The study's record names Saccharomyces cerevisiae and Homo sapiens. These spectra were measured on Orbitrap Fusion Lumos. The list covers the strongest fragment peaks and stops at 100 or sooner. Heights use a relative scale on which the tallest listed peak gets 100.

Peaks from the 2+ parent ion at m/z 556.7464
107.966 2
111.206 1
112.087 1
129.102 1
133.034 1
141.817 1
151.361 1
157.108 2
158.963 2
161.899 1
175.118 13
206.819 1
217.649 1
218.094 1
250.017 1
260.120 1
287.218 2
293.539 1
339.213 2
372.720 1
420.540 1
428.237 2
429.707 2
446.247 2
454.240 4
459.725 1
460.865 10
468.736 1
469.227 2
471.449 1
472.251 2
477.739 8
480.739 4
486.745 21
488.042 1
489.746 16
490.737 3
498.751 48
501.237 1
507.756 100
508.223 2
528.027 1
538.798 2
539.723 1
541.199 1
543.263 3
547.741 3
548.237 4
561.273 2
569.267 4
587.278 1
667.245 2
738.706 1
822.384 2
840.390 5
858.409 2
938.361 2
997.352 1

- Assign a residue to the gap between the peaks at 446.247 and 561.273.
  Gap: 115.026 | Match: aspartate (D) | Residue mass: 115.027

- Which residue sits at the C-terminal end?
  Arginine [R].

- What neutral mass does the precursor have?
  1111.478 Da, i.e. (m/z − 1.00728) × 2.

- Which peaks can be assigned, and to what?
  R-NH3 immonium 112.09, y1-H2O 157.11, y1 175.12, b3-H3PO4 339.21, y3-H2O 428.24, y7-H3PO4(2+) 429.71, y3 446.25, b4-H3PO4 454.24, precursor-H3PO4(2+) 507.76, y4-H2O 543.26, precursor-H2O(2+) 547.74, precursor-NH3(2+) 548.24, y4 561.27, b5-H3PO4 569.27, b5 667.25, b7-H3PO4 840.39, y7-H3PO4 858.41, b7 938.36

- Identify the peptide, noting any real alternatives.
  RLS[+79.9663]DDRDR
Posterior probability: 0.99
Not ruled out: none close

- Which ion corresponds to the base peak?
  Peak at m/z 507.756, assigned precursor-H3PO4(2+): the whole peptide after loss of phosphoric acid.

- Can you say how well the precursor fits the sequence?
  The deviation from the calculated m/z of 556.7459 is +1.0 ppm.